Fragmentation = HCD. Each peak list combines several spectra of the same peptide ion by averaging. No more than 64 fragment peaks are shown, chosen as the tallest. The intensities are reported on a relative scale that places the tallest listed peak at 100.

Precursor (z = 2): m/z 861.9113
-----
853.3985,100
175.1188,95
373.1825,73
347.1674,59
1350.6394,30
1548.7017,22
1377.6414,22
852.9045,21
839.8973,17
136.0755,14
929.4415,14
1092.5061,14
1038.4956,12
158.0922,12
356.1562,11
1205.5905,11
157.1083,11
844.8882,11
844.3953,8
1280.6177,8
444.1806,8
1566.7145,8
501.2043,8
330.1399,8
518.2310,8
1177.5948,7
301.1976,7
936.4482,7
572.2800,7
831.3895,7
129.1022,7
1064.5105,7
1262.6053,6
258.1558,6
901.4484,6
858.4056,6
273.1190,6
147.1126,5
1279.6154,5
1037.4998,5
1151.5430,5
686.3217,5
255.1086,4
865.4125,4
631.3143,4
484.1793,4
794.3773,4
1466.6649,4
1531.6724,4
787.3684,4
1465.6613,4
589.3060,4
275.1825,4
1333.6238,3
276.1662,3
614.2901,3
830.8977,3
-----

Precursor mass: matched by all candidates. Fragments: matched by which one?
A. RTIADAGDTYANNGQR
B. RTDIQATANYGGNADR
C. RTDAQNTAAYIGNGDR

RTDAQNTAAYIGNGDR, candidate C.

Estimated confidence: 0.99
Ions assigned: p-NH3(2+) (853.40) | y1 (175.12) | b3 (373.18) | y3 (347.17) | y13 (1350.64) | b15 (1548.70) | p-H2O(2+) (852.90) | Imm-Y (136.08) | b9 (929.44) | b10 (1092.51) | y1-NH3 (158.09) | b3-NH3 (356.16) | b11 (1205.59) | y1-H2O (157.11) | y4-NH3 (444.18) | y15 (1566.71) | y5-NH3 (501.20) | y3-NH3 (330.14) | y5 (518.23) | a11 (1177.59) | y9 (936.45) | b5 (572.28) | a10 (1064.51) | b12 (1262.61) | b2 (258.16) | a9 (901.45) | b8 (858.41) | y2-NH3 (273.12) | y10 (1037.50) | y11 (1151.54) | b6 (686.32) | y8 (865.41) | y6 (631.31) | y7 (794.38) | y14 M+1 (1466.66) | b15-NH3 (1531.67) | b7 (787.37) | y14 (1465.66) | y13-NH3 (1333.62) | y6-NH3 (614.29)